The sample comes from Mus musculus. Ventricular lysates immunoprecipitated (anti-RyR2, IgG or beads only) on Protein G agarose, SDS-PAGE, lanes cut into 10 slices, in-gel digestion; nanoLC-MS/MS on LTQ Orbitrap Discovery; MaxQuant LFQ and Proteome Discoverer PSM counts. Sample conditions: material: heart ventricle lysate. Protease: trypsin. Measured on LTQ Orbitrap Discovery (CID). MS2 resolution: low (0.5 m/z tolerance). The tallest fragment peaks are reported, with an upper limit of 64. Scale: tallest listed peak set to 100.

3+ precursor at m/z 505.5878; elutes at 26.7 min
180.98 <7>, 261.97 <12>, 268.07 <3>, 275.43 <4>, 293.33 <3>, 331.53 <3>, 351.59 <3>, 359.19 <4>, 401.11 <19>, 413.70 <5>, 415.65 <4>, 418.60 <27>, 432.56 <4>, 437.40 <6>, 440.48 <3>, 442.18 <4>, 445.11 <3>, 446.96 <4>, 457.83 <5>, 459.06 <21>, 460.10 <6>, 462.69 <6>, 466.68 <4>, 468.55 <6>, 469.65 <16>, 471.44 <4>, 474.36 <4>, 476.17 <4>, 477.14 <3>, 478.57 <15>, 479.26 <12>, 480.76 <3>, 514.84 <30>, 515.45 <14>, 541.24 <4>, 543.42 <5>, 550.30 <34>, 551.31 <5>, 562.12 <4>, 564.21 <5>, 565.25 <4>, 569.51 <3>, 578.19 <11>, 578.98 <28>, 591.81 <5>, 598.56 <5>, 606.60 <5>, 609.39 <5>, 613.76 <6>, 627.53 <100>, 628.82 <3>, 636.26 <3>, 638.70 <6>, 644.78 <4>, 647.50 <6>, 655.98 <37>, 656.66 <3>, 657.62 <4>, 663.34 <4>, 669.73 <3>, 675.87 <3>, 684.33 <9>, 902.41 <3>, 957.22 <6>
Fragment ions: [(479.26, "y9²⁺"), (514.84, "y10²⁺"), (550.30, "y11²⁺"), (578.98, "y12²⁺"), (418.60, "y13³⁺"), (655.98, "y14²⁺"), (261.97, "b2"), (359.19, "b3"), (459.06, "a5"), (627.53, "y13²⁺ or y5"), (684.33, "b8-H2O or b14²⁺")]
Likeliest peptide: (cam)-M(ox)GPGAASGGERPNLK, probability 0.60 or something unlisted, probability 0.40
Observed mass: 1513.742 Da